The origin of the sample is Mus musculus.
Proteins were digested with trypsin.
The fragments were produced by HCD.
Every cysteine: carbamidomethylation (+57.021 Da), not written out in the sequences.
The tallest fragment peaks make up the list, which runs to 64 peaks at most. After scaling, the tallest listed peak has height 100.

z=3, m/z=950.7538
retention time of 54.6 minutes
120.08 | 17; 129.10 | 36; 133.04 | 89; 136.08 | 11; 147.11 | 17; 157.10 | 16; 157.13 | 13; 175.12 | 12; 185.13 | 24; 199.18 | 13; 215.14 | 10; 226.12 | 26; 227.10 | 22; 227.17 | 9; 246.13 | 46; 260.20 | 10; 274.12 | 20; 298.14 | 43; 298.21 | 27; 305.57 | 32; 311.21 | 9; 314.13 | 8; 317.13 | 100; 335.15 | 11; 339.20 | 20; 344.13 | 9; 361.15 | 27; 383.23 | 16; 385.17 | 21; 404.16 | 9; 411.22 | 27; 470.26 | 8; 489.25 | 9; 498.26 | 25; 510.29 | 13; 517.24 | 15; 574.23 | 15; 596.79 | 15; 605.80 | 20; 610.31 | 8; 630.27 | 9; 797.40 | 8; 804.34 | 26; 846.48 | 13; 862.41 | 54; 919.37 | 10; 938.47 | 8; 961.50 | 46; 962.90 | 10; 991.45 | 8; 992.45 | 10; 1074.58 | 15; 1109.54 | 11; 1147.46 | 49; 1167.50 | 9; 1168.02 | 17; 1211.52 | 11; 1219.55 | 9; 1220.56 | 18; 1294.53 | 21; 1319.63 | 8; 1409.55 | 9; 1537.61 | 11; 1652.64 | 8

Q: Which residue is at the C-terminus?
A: It is arginine (R).

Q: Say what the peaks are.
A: 175.12 -> y1, 335.15 -> y2, 630.27 -> y5, 804.34 -> y7, 919.37 -> y8, 1147.46 -> y10, 574.23 -> y10++, 1294.53 -> y11, 1409.55 -> y12, 1537.61 -> y14, 1652.64 -> y15, 1167.50 -> y22++, 157.10 -> b2, 317.13 -> b3, 517.24 -> b5, 129.10 -> a2, 489.25 -> a5, 298.14 -> internal-PEA, 314.13 -> internal-SPE, 344.13 -> internal-PMD, 361.15 -> internal-CIS, 385.17 -> internal-SPEA, 411.22 -> internal-PEAI, 510.29 -> internal-PEAIV, 120.08 -> immonium F, 133.04 -> immonium C(cam), 1168.02 -> y22++ 13C

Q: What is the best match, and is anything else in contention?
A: GVCISPEAIVTADGADFPMDSSTGHCR
Assignment confidence: 0.99

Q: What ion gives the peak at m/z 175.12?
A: The signal at m/z 175.12 corresponds to y1, namely the last residue (R), charge 1+.

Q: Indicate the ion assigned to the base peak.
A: Assignment for m/z 317.13: b3, i.e. the first 3 residues (GVC), charge 1+.